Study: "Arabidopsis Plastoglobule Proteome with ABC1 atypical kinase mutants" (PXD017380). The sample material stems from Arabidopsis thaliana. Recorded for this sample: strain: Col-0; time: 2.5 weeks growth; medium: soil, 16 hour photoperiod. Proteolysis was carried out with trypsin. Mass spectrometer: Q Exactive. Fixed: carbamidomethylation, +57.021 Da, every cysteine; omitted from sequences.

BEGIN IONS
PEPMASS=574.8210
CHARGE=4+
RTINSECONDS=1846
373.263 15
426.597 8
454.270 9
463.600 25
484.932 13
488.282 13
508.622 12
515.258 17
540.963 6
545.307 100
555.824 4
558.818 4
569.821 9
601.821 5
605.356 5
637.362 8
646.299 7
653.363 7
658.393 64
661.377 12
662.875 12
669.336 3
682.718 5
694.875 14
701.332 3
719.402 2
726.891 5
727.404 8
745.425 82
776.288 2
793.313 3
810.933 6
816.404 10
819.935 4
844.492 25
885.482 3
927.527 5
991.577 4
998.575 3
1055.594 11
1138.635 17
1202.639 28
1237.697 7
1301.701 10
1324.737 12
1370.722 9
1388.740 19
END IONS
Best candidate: HIPVIKDKGM(+15.99)IGM(+15.99)VSIGDVVR [fairly confident]
Calculated mass: 2295.2443 Da
Mass error: +4.6 ppm
Matched intensity: 55%
Bond coverage: 7 of 20
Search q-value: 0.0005
Observed mass: 2295.255 Da
Order not shown by the fragments: H1-I2, P3-M13, V19-R21
Peak labels: 373.26: y3, 484.93: b13^3, 488.28: y4, 545.31: y5, 558.82: precursor-64^4, 658.39: y6, 682.72: y19^3, 726.89: b13^2, 727.40: y7-18, 745.43: y7, 810.93: b15-18^2, 819.94: b15^2, 844.49: y8, 927.53: y9-64, 1301.70: y13-64